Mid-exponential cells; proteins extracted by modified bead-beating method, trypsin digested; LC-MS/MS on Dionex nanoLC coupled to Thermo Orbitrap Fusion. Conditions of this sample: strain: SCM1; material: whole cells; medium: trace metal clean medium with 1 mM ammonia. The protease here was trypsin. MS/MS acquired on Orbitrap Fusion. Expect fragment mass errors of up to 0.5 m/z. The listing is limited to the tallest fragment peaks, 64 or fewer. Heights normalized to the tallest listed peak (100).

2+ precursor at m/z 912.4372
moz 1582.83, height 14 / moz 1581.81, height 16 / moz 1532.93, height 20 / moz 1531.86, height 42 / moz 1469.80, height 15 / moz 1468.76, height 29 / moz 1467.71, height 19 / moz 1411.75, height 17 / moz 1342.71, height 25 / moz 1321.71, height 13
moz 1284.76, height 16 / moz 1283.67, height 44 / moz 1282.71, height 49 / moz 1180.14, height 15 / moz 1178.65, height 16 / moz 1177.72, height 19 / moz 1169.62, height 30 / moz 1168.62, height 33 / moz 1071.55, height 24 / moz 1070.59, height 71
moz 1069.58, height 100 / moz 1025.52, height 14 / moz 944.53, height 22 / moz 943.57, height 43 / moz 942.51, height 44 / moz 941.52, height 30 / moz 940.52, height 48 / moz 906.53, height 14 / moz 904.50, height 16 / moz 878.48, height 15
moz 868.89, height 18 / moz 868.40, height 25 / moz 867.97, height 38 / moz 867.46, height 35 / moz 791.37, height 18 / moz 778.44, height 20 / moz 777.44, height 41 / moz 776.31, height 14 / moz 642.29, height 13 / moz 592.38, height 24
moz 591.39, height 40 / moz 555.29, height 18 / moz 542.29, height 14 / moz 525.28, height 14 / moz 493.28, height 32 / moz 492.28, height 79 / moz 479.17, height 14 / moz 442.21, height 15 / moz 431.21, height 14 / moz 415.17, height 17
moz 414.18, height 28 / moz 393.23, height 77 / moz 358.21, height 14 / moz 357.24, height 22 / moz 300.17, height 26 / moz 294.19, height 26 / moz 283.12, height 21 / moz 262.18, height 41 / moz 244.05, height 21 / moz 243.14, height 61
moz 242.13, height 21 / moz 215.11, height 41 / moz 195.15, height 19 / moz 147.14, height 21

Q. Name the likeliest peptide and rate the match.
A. LENGQNVEYWVVMDK, confident, 99%

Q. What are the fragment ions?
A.
147.14  y1
262.18  y2
393.23  y3
492.28  y4
591.39  y5
777.44  y6
940.52  y7
1069.58  y8
1168.62  y9
1282.71  y10
1467.71  y12
1581.81  y13
791.37  y13 2+
243.14  b2
357.24  b3
414.18  b4
542.29  b5
525.28  b5-NH3
867.46  b8-NH3
215.11  a2
493.28  y4 13C
778.44  y6 13C
941.52  y7 13C
1070.59  y8 13C
1169.62  y9 13C
1283.67  y10 13C
1582.83  y13 13C

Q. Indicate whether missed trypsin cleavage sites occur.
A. No, none.

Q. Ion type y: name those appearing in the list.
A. y1, y2, y3, y4, y5, y6, y7, y8, y9, y10, y12 and y13.

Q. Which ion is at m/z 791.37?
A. The ion at m/z 791.37 is y13 2+, corresponding to the last 13 residues (NGQNVEYWVVMDK), charge 2+.

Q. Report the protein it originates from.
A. Translation initiation factor 5A (eif5a, A9A212), residues 114 to 128.